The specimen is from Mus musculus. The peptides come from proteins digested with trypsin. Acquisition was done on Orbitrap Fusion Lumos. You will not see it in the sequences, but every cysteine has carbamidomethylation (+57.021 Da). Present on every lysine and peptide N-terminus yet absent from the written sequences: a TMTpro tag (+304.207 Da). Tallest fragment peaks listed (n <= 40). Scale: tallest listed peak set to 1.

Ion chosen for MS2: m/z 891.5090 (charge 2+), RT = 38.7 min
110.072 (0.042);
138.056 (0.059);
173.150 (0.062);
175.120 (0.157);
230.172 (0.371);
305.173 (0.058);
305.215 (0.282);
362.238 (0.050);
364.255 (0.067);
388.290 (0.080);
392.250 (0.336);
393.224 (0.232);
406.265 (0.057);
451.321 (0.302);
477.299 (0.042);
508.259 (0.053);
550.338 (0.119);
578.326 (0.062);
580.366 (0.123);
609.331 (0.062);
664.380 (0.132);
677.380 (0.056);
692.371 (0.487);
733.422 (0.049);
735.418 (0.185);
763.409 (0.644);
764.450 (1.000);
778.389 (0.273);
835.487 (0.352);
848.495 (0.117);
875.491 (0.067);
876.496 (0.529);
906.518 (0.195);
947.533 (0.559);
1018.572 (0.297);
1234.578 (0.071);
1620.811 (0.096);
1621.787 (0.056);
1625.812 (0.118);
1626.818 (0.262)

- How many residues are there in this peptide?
  Residue count: 11.

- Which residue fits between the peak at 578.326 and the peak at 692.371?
  The gap comes to 114.045. The residue that fits is asparagine (N), residue mass 114.043.

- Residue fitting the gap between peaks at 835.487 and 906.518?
  The gap is 71.031, which matches alanine (A), residue mass 71.037.

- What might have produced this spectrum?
  SWNALAAPSEK, confident, 99%

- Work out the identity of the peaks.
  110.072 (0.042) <?>;
138.056 (0.059) <?>;
173.150 (0.062) <?>;
175.120 (0.157) <?>;
230.172 (0.371) <?>;
305.173 (0.058) <?>;
305.215 (0.282) <tag ion>;
362.238 (0.050) <?>;
364.255 (0.067) <a1>;
388.290 (0.080) <?>;
392.250 (0.336) <b1>;
393.224 (0.232) <?>;
406.265 (0.057) <?>;
451.321 (0.302) <y1>;
477.299 (0.042) <?>;
508.259 (0.053) <?>;
550.338 (0.119) <a2>;
578.326 (0.062) <b2>;
580.366 (0.123) <y2>;
609.331 (0.062) <?>;
664.380 (0.132) <a3>;
677.380 (0.056) <?>;
692.371 (0.487) <b3>;
733.422 (0.049) <?>;
735.418 (0.185) <a4>;
763.409 (0.644) <b4>;
764.450 (1.000) <y4>;
778.389 (0.273) <?>;
835.487 (0.352) <y5>;
848.495 (0.117) <a5>;
875.491 (0.067) <?>;
876.496 (0.529) <b5>;
906.518 (0.195) <y6>;
947.533 (0.559) <b6>;
1018.572 (0.297) <b7>;
1234.578 (0.071) <?>;
1620.811 (0.096) <?>;
1621.787 (0.056) <?>;
1625.812 (0.118) <?>;
1626.818 (0.262) <?>

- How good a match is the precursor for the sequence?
  +3.7 ppm, based on a calculated m/z of 891.5057.

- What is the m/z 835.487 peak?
  m/z 835.487 is y5: the last 5 residues (APSEK), charge 1+.

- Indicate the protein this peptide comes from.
  Cytoplasmic aconitate hydratase (Aco1, P28271), residues 622 to 632.

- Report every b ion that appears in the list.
  b1, b2, b3, b4, b5, b6 and b7.